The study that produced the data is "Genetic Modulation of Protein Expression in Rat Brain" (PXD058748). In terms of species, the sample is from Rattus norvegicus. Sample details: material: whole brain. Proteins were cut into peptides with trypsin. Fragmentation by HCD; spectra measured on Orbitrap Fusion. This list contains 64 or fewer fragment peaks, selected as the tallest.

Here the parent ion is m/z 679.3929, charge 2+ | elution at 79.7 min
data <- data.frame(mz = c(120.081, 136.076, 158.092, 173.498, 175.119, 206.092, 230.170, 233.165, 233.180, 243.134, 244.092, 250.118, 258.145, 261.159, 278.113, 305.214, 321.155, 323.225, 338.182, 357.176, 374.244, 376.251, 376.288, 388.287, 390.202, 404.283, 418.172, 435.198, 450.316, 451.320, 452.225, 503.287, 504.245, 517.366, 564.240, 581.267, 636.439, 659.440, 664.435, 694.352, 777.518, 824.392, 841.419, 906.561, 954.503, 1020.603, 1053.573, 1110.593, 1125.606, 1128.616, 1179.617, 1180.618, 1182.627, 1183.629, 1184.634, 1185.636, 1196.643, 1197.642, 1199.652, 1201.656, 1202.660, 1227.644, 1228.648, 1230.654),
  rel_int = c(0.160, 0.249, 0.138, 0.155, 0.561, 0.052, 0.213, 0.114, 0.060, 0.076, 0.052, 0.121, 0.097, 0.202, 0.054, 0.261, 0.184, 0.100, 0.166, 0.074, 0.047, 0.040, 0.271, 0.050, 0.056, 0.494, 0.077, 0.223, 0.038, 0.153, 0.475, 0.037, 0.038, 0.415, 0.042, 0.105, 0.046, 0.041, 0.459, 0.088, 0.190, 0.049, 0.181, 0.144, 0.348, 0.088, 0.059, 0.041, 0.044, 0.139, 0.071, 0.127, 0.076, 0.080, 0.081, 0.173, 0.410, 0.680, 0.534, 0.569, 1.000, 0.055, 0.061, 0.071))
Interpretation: (tmtpro)-VIFLENYR
Match confidence: 99%
Competing matches: none
Precursor mass error: -1.0 ppm | Explained intensity: 54% | Precursor neutral mass: 1356.771 Da
Annotation: y1 at 175.119, y2 at 338.182, y3 at 452.225, y4 at 581.267, y5 at 694.352, y6 at 841.419, y7 at 954.503, b1 at 404.283, b2 at 517.366, b3 at 664.435, b4 at 777.518, b5 at 906.561, b6 at 1020.603, y1-NH3 at 158.092, y2-NH3 at 321.155, y3-NH3 at 435.198, y4-NH3 at 564.240, y6-NH3 at 824.392, a1 at 376.288, a3 at 636.439, IF-CO internal at 233.165, LE internal at 243.134, EN internal at 244.092, NY-CO internal at 250.118, IF internal at 261.159, NY internal at 278.113, LEN internal at 357.176, IFL internal at 374.244, FLE internal at 390.202, IFLE internal at 503.287, FLEN internal at 504.245, F immonium at 120.081, Y immonium at 136.076, cleaved tag at 305.214